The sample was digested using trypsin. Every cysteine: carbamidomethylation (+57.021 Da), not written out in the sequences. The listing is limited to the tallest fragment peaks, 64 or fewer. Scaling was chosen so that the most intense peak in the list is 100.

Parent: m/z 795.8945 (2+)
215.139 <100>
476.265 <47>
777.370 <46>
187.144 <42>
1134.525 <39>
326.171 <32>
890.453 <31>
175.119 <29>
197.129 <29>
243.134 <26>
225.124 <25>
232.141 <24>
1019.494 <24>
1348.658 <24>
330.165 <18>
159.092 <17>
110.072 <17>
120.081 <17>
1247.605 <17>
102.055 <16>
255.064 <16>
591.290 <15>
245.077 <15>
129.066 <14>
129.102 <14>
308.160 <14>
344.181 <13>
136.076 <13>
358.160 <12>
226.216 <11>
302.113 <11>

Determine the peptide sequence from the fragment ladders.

Precursor neutral mass is 1589.774 Da (m/z 795.8945, charge state 2+).

y ladder (C-terminus first), start = water + proton (19.018):
y1 175.119: +156.101 = R
y2 232.141: +57.022 = G
y4 476.265: +244.124 = possibly F + P, or L/I + M (order not shown)
y5 591.290: +115.025 = D
y6 777.370: +186.080 = W
y7 890.453: +113.083 = L/I
y8 1019.494: +129.041 = E
y9 1134.525: +115.031 = D
y10 1247.605: +113.080 = L/I
y11 1348.658: +101.053 = T
The last y ion falls 242.12 short of MH+, which corresponds to possibly E + L/I, or K + N (order not shown)

b-ion ladder, read starting at the N-terminus, from a single proton (1.007):
b2 243.134: +242.127 = possibly E + L/I, or K + N (order not shown)
b3 344.181: +101.047 = T

Sequence with mass gaps: {242.127}TLDELWD{244.124}GR. Leu and Ile weigh the same, so both are written L.

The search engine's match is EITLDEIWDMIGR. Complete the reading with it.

EI weighs 242.127, for the gap of 242.127.
MI weighs 244.125, for the gap of 244.124.
The peptide's calculated mass is 1589.776 Da.

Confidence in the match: 99%
Peak labels:
a1	102.055
imm W	159.092
y1	175.119
a2	215.139
b2-18	225.124
y2	232.141
b2	243.134
internal-DE	245.077
internal-WD	302.113
b3-18	326.171
internal-TLD	330.165
b3	344.181
internal-LDE	358.160
y4	476.265
y5	591.290
y6	777.370
y7	890.453
y8	1019.494
y9	1134.525
y10	1247.605
y11	1348.658